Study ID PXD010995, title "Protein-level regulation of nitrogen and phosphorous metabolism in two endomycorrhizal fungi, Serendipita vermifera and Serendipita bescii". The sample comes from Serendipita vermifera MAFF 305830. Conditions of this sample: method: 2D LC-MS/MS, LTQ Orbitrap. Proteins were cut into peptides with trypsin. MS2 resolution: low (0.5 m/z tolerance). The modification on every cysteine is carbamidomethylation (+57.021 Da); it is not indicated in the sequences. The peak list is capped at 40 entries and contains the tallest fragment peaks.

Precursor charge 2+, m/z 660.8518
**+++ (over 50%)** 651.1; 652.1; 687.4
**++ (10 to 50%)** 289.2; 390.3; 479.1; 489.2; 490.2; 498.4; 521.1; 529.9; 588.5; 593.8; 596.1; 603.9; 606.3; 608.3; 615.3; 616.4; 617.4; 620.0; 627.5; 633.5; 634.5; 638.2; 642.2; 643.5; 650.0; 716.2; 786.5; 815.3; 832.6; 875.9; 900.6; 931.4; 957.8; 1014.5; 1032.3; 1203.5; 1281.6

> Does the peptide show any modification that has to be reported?
Negative.

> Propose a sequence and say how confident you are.
FDTGNVVVVTGGR [confident, 99%]

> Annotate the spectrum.
- 289.2: y3+
- 390.3: y4+
- 489.2: y5+
- 490.2: y5+ 13C
- 529.9: y11++
- 588.5: y6+
- 606.3: a6+
- 617.4: b6-NH3+
- 634.5: b6+
- 652.1: prec-H2O++
- 687.4: y7+
- 716.2: b7-NH3+
- 786.5: y8+
- 815.3: b8-NH3+
- 832.6: b8+
- 900.6: y9+
- 931.4: b9+
- 957.8: y10+
- 1014.5: b10-H2O+